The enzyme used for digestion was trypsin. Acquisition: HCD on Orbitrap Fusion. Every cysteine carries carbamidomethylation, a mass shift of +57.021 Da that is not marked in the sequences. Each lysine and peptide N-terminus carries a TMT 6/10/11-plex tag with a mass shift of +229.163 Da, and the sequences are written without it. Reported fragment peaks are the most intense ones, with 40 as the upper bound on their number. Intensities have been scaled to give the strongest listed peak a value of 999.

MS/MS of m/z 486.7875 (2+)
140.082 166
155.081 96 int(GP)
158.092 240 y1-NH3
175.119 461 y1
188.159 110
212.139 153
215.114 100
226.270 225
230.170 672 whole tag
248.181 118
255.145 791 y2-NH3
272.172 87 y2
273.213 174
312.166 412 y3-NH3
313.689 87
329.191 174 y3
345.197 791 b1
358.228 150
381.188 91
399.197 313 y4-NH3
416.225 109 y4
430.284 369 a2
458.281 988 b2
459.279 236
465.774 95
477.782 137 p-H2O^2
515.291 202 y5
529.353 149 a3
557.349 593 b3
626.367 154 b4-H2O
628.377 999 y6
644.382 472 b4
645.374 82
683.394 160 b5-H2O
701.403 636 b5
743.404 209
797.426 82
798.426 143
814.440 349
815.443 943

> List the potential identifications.
- DIVSGPR	almost certain

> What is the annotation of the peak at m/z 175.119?
The annotation at m/z 175.119 is y1, which stands for the last residue (R), charge 1+.

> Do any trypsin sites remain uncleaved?
No.

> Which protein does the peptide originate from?
Apoptosis-stimulating of p53 protein 2 (TP53BP2, Q13625), residues 89 to 95.

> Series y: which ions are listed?
y1, y2, y3, y4, y5 and y6.